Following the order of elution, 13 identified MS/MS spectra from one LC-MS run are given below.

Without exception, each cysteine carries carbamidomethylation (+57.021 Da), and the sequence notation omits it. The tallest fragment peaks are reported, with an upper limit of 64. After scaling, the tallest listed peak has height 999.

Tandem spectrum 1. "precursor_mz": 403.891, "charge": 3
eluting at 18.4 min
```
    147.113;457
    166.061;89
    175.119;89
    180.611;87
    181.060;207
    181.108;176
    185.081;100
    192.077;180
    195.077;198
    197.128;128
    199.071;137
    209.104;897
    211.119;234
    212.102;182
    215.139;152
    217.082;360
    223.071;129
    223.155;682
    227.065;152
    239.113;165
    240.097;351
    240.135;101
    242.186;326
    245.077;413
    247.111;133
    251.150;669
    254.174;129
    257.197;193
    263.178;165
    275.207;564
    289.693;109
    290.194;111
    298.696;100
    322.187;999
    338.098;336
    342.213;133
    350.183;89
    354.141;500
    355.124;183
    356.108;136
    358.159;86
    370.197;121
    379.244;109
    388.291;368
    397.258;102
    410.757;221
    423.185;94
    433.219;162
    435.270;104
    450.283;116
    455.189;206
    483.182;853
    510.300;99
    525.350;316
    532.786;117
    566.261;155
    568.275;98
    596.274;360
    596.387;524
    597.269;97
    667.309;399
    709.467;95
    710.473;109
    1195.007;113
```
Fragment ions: 322.187 internal-IAH | 483.182 b4-H2O | 275.207 y2 | 596.387 y5 | 354.141 b3-H2O | 147.113 y1 | 667.309 b6-H2O | 388.291 y3 | 240.097 b2-NH3 | 525.350 y4 | 410.757 y7-H2O++ | 257.197 y2-H2O | 355.124 b3-NH3 | 263.178 y4++ | 239.113 b2-H2O | 532.786 y9-NH3++ | 450.283 internal-AHIK | 379.244 internal-HIK | 435.270 internal-IAHI | 298.696 y5++ | 709.467 y6 | 358.159 internal-DEI
Likeliest peptide: QQDEIAHIKK, 99%
Matched intensity: 45% | Bonds covered: 6 of 9 | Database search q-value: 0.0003

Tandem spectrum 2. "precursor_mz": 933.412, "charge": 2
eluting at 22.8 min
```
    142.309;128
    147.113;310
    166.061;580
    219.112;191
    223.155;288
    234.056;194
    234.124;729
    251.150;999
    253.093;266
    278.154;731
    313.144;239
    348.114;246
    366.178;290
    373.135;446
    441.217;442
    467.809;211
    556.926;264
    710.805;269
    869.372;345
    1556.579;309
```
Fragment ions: 251.150 b2 | 278.154 y2 | 373.135 internal-NEE | 441.217 y3 | 147.113 y1 | 366.178 b3 | 223.155 a2 | 253.093 internal-HD
Likeliest peptide: IHDCQTNANEEIYMK, 90%
Matched intensity: 50% | Bonds covered: 5 of 14 | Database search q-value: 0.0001

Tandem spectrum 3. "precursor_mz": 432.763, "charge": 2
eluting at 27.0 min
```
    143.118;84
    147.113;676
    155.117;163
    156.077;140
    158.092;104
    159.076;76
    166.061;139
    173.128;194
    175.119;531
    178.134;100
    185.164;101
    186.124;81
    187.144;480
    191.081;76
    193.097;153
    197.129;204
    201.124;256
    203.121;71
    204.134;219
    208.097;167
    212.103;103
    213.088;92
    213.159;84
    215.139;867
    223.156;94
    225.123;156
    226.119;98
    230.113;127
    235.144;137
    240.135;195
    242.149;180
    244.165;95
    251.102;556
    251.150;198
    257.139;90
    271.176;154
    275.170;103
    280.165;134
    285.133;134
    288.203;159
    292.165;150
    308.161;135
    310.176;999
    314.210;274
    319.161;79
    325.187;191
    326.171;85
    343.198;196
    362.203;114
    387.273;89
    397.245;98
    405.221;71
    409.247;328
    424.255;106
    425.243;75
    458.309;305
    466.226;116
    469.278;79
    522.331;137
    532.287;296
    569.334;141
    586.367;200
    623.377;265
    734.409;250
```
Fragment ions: 310.176 y2 | 147.113 y1 | 409.247 y3 | 314.210 internal-TLV | 623.377 y5 | 734.409 y6-NH3 | 343.198 b3 | 325.187 b3-H2O | 242.149 b2 | 225.123 b2-NH3 | 292.165 y2-H2O | 522.331 y4 | 424.255 prec-NH3++ | 326.171 b3-NH3
Likeliest peptide: LQTLVYK, 98%
Matched intensity: 32% | Bonds covered: 5 of 6 | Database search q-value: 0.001

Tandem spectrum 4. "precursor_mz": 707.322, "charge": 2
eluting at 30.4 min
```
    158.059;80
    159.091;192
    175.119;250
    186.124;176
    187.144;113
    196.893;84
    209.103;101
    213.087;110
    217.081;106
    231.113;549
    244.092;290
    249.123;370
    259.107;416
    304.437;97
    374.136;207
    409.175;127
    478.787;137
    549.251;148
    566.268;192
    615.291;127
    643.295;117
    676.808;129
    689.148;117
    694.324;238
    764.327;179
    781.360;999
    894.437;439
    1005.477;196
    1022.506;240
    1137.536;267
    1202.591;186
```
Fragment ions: 781.360 y6 | 894.437 y7 | 259.107 b2-H2O | 249.123 a2 | 244.092 internal-DQ | 1137.536 y9 | 175.119 y1 | 1022.506 y8 | 694.324 y5 | 374.136 b3-H2O | 1005.477 y8-NH3 | 566.268 y4 | 764.327 y6-NH3 | 549.251 y4-NH3
Likeliest peptide: EFDQLSQNYNR, 99%
Matched intensity: 63% | Bonds covered: 7 of 10 | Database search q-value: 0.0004

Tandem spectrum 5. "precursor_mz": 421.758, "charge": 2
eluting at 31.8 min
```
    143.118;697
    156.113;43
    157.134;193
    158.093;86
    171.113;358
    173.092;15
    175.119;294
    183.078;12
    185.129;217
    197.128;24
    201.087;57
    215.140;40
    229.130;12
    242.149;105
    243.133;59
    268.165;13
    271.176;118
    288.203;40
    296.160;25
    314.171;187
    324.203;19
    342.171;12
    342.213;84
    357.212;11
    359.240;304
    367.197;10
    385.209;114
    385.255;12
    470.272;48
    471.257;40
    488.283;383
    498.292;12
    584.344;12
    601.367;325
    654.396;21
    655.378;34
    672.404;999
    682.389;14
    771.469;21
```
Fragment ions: 672.404 y6 | 143.118 a2 | 488.283 y4 | 171.113 b2 | 601.367 y5 | 359.240 y3 | 175.119 y1 | 185.129 internal-AL | 157.134 internal-AL-CO | 314.171 internal-ALE | 271.176 y2-NH3 | 385.209 internal-ALEA | 242.149 b3 | 158.093 y1-NH3 | 342.213 y3-NH3 | 243.133 internal-LE | 201.087 internal-EA | 470.272 y4-H2O | 215.140 internal-LE-CO | 471.257 y4-NH3 | 288.203 y2 | 655.378 y6-NH3 | 296.160 internal-ALE-H2O | 771.469 y7 | 654.396 y6-H2O | 173.092 internal-EA-CO | 584.344 y5-NH3 | 183.078 internal-EA-H2O
Likeliest peptide: AVALEALR, 99%
Matched intensity: 96% | Bonds covered: 7 of 7 | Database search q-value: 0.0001

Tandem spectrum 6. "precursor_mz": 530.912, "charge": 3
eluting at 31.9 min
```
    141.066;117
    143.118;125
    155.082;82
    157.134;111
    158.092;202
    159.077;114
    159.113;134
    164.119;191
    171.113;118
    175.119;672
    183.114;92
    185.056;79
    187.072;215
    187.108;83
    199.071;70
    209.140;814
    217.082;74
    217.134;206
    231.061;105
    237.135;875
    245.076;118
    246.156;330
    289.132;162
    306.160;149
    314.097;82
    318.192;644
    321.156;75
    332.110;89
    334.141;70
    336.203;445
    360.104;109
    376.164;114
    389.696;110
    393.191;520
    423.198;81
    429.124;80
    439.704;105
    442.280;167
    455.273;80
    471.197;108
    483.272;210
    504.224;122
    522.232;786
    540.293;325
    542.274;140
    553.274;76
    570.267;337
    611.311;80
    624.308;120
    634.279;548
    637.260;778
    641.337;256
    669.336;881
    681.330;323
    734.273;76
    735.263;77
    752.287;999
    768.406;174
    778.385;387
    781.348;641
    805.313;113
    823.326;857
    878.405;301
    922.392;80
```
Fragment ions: 752.287 y6 | 669.336 b6 | 237.135 b2 | 823.326 y7 | 209.140 a2 | 522.232 y4 | 637.260 y5 | 175.119 y1 | 318.192 b3-H2O | 634.279 b12-H2O++ | 393.191 y3 | 336.203 b3 | 540.293 b5 | 641.337 a6 | 187.072 internal-GE | 483.272 b4 | 158.092 y1-NH3 | 768.406 b7 | 289.132 y2-NH3 | 306.160 y2 | 143.118 internal-VA-CO | 504.224 y4-H2O | 245.076 internal-DE | 171.113 internal-VA | 376.164 y3-NH3 | 159.077 internal-GE-CO | 805.313 y7-H2O | 360.104 internal-DDE | 231.061 internal-DD | 332.110 internal-DES | 314.097 internal-DES-H2O | 455.273 a4 | 922.392 y8 | 735.263 y6-NH3 | 734.273 y6-H2O | 217.082 internal-ES | 334.141 internal-FGE | 199.071 internal-ES-H2O
Likeliest peptide: HVVFGEVADDESMR, 99%
Matched intensity: 73% | Bonds covered: 12 of 13 | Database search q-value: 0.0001

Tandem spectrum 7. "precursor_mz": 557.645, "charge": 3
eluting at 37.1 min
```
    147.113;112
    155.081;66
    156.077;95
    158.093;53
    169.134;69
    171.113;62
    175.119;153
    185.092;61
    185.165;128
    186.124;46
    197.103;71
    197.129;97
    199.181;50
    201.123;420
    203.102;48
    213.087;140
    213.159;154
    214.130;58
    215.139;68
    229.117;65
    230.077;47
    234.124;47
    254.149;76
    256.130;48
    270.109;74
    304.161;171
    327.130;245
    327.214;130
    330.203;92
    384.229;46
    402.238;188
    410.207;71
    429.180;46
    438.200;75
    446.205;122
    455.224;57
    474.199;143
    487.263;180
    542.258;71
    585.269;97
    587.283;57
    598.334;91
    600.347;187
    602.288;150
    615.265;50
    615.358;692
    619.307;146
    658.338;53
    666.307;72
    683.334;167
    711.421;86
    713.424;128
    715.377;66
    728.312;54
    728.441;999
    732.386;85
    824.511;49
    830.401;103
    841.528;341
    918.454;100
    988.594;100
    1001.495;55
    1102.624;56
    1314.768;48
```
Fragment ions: 728.441 y7 | 615.358 y6 | 201.123 a2 | 841.528 y8 | 327.130 internal-PDN | 402.238 y4 | 683.334 b6 | 474.199 internal-PDNF | 213.087 internal-PD | 327.214 internal-IGR | 147.113 y1 | 830.401 b7 | 988.594 y9 | 598.334 y6-NH3 | 711.421 y7-NH3 | 666.307 b6-NH3 | 155.081 internal-PG | 229.117 b2 | 171.113 internal-IG | 185.092 internal-PD-CO | 214.130 internal-GR | 455.224 internal-KPDN | 587.283 internal-PDNFL | 1102.624 y10 | 824.511 y8-NH3 | 256.130 internal-PGT | 230.077 internal-DN | 384.229 y4-H2O
Likeliest peptide: DIKPDNFLIGRPGTK, 98%
Matched intensity: 59% | Bonds covered: 8 of 14 | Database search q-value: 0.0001

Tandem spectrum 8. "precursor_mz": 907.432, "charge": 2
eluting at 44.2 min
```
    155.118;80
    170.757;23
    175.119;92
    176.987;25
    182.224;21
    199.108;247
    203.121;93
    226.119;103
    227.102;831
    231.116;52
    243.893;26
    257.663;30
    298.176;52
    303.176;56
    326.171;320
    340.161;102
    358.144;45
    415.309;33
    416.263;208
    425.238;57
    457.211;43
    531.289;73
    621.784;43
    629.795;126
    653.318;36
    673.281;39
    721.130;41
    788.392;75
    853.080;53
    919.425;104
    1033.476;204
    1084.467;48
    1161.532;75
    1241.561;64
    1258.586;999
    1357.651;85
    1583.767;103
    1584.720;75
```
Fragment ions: 1258.586 y10 | 227.102 internal-PE | 326.171 internal-PEV | 199.108 internal-PE-CO | 416.263 y3 | 1033.476 y8 | 629.795 y10++ | 919.425 y7 | 1583.767 y13 | 226.119 internal-PQ | 340.161 internal-PQN | 203.121 a2 | 175.119 y1 | 1357.651 y11 | 788.392 y6 | 1161.532 y9 | 531.289 y4 | 1241.561 y10-NH3 | 303.176 y2 | 231.116 b2 | 358.144 internal-MPE | 457.211 b4
Likeliest peptide: VMPEVPQNMQEDIQR, 99%
Matched intensity: 86% | Bonds covered: 11 of 14 | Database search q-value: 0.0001

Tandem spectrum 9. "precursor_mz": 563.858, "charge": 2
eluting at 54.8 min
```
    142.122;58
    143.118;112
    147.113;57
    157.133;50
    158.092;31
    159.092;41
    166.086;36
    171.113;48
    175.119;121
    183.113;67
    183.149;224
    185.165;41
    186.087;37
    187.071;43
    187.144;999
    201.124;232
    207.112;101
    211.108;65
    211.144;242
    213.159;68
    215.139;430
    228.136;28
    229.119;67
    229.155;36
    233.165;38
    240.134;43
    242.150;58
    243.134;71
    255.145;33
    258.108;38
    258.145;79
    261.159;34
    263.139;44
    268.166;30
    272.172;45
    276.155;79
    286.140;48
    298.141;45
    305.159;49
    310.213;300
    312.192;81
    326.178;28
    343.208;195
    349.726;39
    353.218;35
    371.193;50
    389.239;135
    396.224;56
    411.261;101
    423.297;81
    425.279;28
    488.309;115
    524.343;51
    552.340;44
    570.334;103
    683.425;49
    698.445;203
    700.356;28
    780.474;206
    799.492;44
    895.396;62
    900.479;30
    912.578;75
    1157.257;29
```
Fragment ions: 187.144 a2 | 215.139 b2 | 310.213 b3-H2O | 211.144 internal-PI | 183.149 internal-PI-CO | 698.445 y6 | 389.239 y3 | 488.309 y4 | 411.261 b4-H2O | 423.297 internal-PIVI | 312.192 internal-LTP | 258.145 y2-H2O | 276.155 y2 | 912.578 y8 | 243.134 internal-IE | 213.159 internal-IV | 147.113 y1 | 799.492 y7 | 552.340 internal-PIVIE | 185.165 internal-IV-CO | 349.726 y6++ | 425.279 internal-LLTP
Likeliest peptide: TLLTPIVIEK, 99%
Matched intensity: 58% | Bonds covered: 7 of 9 | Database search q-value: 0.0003

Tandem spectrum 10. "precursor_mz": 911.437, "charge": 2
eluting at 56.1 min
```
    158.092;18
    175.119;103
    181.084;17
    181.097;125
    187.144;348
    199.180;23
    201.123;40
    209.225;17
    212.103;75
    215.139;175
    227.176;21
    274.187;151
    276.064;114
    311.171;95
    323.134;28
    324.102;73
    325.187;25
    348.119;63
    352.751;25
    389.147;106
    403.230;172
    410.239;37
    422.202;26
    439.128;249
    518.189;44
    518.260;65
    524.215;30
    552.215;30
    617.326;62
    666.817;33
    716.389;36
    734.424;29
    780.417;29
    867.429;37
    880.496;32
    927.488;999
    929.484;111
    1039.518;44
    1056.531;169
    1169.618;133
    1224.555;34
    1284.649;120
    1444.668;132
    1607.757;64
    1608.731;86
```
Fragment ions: 927.488 y8 | 187.144 a2 | 439.128 internal-YCD | 215.139 b2 | 403.230 y3 | 1056.531 y9 | 274.187 y2 | 1169.618 y10 | 1444.668 y12 | 1284.649 y11 | 276.064 internal-CD | 389.147 internal-CDL | 175.119 y1 | 311.171 internal-PNV | 212.103 internal-PN | 324.102 internal-YC | 518.260 y4 | 617.326 y5 | 518.189 internal-CDLE | 410.239 internal-PNVV | 716.389 y6 | 552.215 internal-IYCD | 158.092 y1-NH3
Likeliest peptide: TIYCDLEPNVVDEVR, 99%
Matched intensity: 79% | Bonds covered: 12 of 14 | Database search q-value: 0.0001

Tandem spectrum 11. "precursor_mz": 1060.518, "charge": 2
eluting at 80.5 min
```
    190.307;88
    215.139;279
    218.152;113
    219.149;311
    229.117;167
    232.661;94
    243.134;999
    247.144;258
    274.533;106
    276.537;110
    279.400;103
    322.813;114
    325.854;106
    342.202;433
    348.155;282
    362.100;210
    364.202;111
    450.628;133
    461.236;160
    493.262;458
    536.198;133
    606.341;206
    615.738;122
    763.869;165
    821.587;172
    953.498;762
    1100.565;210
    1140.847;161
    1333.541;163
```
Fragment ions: 243.134 b2 | 953.498 y9 | 493.262 y5 | 342.202 b3 | 219.149 internal-VF-CO | 348.155 internal-PSY | 215.139 a2 | 247.144 internal-VF | 1100.565 y10 | 362.100 internal-DDM | 606.341 y6 | 229.117 internal-EV | 218.152 y2
Likeliest peptide: IEVFVDDMAFPSYISSTAK, 90%
Matched intensity: 70% | Bonds covered: 7 of 18 | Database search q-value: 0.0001

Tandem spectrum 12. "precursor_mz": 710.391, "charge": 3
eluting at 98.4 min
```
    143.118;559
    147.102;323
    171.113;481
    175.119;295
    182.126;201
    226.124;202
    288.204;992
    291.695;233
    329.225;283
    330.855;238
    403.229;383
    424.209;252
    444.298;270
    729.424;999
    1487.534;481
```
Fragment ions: 729.424 y7 | 288.204 y2 | 143.118 a2 | 171.113 b2 | 403.229 y3 | 175.119 y1
Likeliest peptide: GIEIIFLSNADNLGAVVDLR, 90%
Matched intensity: 60% | Bonds covered: 5 of 19 | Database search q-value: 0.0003

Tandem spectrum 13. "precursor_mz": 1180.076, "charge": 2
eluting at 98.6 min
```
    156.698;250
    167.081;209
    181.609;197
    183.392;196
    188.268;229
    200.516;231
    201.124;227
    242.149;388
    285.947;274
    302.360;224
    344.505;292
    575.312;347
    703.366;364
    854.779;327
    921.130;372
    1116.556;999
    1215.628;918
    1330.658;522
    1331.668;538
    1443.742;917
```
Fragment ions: 1116.556 y10 | 1215.628 y11 | 1443.742 y13 | 1331.668 y12 M+1 | 1330.658 y12 | 242.149 b2 | 703.366 y6 | 575.312 y5 | 201.124 internal-SL
Likeliest peptide: LQDEMADLLDVGNEIQESLAR, 90%
Matched intensity: 65% | Bonds covered: 7 of 20 | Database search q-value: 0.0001

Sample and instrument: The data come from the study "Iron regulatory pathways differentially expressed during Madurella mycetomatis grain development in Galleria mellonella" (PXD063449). Biological source: Madurella mycetomatis. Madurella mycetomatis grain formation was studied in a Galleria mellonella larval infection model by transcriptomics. The sample: strain: MM55; material: mycelia; treatment: iron limitation; time: 7 days; medium: iron-deplete yeast nitrogen base with glucose and glutamine, pH 6.5; extract: SDS lysate, FASP tryptic digest. The proteins had been digested by trypsin. Fragmentation was carried out by HCD, with Q Exactive as the instrument.